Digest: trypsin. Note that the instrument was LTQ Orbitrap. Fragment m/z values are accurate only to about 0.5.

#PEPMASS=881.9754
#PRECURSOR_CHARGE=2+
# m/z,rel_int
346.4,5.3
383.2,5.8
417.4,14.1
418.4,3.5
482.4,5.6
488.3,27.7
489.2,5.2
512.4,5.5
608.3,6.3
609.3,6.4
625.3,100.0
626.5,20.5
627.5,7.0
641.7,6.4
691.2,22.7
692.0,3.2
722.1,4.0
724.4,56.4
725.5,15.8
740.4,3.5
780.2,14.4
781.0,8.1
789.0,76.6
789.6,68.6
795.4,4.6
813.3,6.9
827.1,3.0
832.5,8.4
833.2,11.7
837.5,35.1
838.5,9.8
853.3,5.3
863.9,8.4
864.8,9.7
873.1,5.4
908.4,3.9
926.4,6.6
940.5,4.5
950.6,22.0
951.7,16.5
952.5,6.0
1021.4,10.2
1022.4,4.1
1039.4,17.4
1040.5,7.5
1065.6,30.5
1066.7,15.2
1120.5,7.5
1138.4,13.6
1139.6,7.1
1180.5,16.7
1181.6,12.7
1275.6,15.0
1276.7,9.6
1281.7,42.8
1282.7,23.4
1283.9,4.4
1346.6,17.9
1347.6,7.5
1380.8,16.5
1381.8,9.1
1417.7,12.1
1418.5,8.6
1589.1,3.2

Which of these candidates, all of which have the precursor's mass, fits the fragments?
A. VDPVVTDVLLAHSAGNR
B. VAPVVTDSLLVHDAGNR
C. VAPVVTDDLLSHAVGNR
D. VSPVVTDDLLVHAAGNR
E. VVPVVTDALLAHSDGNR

Answer: D
Compare the matched b and y ions: 9 for A, 7 for B, 7 for C, 27 for D and 7 for E.

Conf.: 99%
Ion assignments: {"625.3": "y6", "789.0": "y15²⁺", "724.4": "y7", "1281.7": "y12", "837.5": "y8", "1065.6": "y10", "488.3": "y5", "1282.7": "y12 M+1", "691.2": "y13²⁺", "950.6": "y9", "626.5": "y6 M+1", "1346.6": "b13", "951.7": "y9 M+1", "1380.8": "y13", "725.5": "y7 M+1", "1066.7": "y10 M+1", "1275.6": "b12", "417.4": "y4", "1417.7": "b14", "838.5": "y8 M+1", "1276.7": "b12 M+1", "1381.8": "y13 M+1", "1418.5": "b14 M+1", "832.5": "y16²⁺", "1347.6": "b13 M+1", "813.3": "b8", "926.4": "b9", "608.3": "y6-NH3", "383.2": "b4", "482.4": "b5", "873.1": "p-H2O²⁺", "346.4": "y3", "489.2": "y5 M+1", "795.4": "b8-H2O", "908.4": "b9-H2O", "418.4": "y4 M+1", "740.4": "y14²⁺", "1589.1": "b16"}